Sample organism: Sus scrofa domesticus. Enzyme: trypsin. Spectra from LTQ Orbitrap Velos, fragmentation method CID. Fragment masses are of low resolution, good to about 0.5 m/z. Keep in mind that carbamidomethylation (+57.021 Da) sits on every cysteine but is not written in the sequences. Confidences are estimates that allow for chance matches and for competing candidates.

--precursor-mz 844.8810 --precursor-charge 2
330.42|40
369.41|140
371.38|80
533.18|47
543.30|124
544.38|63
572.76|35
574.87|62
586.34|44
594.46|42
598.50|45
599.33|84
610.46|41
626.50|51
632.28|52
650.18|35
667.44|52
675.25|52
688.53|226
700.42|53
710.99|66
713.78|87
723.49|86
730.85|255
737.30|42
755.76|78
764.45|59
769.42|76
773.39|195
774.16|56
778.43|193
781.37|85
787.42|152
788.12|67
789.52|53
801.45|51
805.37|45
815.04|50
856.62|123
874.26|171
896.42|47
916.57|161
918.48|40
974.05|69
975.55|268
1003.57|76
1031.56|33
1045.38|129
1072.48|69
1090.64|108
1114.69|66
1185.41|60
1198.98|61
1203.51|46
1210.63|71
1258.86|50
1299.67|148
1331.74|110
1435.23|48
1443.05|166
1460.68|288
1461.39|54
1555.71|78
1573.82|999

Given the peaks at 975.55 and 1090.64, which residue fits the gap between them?
The residue matching the gap of 115.09 is aspartate (D), residue mass 115.03.

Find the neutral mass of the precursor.
Using (m/z − 1.00728) × 2, the mass is 1687.747 Da.

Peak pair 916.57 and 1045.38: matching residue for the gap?
Observed difference: 128.81. Matching residue: glutamate (E). Residue mass: 129.04.

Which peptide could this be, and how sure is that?
1) SYYETETTDLQELP 0.99

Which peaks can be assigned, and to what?
m/z 1573.82: b13
m/z 1460.68: b12
m/z 975.55: b8
m/z 773.39: b6
m/z 874.26: b7
m/z 916.57: y8
m/z 1045.38: y9
m/z 543.30: b4
m/z 856.62: b7-H2O
m/z 1331.74: b11
m/z 1090.64: b9
m/z 599.33: y5
m/z 1555.71: b13-H2O
m/z 1072.48: b9-H2O
m/z 626.50: b5-H2O
m/z 1203.51: b10

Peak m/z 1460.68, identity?
It is b12 at m/z 1460.68: the first 12 residues (SYYETETTDLQE), charge 1+.

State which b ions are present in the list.
b4, b6, b7, b8, b9, b10, b11, b12 and b13.

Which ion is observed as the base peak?
The identity of the m/z 1573.82 peak is b13: the first 13 residues (SYYETETTDLQEL), charge 1+.

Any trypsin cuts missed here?
No site was missed.